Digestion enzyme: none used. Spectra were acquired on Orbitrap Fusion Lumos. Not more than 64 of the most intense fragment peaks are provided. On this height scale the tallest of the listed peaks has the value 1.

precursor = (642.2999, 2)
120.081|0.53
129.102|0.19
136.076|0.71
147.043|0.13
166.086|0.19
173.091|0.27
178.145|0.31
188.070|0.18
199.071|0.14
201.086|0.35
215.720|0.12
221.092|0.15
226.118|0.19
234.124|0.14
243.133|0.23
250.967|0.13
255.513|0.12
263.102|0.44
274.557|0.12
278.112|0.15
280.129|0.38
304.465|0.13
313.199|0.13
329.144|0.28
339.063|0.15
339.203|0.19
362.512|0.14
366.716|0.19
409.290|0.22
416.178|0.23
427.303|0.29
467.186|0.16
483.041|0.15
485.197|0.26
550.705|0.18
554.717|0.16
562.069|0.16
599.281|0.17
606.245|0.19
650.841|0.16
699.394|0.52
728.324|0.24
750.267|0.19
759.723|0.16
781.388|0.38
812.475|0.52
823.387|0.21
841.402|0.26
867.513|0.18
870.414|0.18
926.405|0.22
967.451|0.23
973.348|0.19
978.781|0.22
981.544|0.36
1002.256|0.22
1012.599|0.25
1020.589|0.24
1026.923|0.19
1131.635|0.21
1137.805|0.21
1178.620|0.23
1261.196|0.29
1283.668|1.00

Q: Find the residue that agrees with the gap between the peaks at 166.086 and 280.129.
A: Gap 114.043: asparagine (N), residue mass 114.043.

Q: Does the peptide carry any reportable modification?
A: No, there is none to report.

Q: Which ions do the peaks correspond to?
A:
166.086 y1
280.129 y2
781.388 y6
201.086 b2
329.144 b3
416.178 b4
728.324 b7
841.402 b8
263.102 y2-NH3
485.197 b5-H2O
823.387 b8-H2O
173.091 a2
339.203 int. PQL
120.081 immonium F
136.076 immonium Y

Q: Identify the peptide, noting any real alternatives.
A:
1) AEQSSPQLYNF (confidence 99%)

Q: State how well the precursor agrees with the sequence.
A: From the calculated m/z, 642.2988, an error of +1.8 ppm follows.

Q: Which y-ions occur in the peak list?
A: y1, y2 and y6.

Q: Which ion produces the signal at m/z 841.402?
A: m/z 841.402 is labelled b8, which refers to the first 8 residues (AEQSSPQL), charge 1+.